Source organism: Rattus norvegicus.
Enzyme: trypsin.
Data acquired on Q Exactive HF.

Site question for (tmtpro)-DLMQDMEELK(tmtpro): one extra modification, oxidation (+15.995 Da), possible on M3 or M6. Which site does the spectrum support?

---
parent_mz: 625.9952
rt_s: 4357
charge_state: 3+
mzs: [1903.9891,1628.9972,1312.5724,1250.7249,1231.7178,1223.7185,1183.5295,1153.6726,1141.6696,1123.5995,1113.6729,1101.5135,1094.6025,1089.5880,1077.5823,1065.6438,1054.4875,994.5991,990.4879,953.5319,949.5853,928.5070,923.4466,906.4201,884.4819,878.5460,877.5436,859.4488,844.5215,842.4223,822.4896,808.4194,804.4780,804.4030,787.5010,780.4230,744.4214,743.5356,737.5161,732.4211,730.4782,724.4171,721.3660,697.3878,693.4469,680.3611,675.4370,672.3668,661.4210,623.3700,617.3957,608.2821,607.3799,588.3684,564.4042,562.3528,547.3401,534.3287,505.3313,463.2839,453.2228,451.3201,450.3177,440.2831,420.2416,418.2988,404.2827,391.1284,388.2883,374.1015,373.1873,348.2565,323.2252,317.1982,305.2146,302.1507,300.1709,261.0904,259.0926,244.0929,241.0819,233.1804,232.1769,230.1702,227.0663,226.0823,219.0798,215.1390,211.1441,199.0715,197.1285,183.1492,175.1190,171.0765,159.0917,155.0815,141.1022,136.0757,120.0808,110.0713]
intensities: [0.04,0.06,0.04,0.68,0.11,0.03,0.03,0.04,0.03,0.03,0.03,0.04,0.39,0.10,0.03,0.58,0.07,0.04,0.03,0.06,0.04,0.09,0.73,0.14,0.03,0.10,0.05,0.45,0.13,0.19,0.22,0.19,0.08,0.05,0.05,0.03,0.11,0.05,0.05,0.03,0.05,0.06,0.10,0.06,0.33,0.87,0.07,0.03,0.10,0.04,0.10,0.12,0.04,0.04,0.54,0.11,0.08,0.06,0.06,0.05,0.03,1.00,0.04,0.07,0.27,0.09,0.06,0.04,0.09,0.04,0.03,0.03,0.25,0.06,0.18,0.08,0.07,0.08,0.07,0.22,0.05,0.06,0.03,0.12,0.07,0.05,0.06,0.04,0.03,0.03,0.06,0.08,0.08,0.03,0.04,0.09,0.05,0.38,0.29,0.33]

The observation of b3 at 680.3611, b4 at 808.4194 and b5 at 923.4466 is consistent with M3 and inconsistent with M6. The modification is placed on M3, which gives (tmtpro)-DLM(ox)QDMEELK(tmtpro).

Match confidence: 99%
Peak labels:
| m/z | ion |
|---|---|
| 305.2146 | whole tag |
| 391.1284 | internal-M(ox)QD |
| 420.2416 | b1 |
| 451.3201 | y1 |
| 505.3313 | a2 |
| 564.4042 | y2 |
| 675.4370 | y3-H2O |
| 680.3611 | b3 |
| 693.4469 | y3 |
| 744.4214 | b4-CH4SO |
| 780.4230 | a4 |
| 804.4780 | y4-H2O |
| 808.4194 | b4 |
| 822.4896 | y4 |
| 859.4488 | b5-CH4SO |
| 906.4201 | b5-NH3 |
| 923.4466 | b5 |
| 953.5319 | y5 |
| 990.4879 | b6-CH4SO |
| 1054.4875 | b6 |
| 1183.5295 | b7 |
| 1312.5724 | b8 |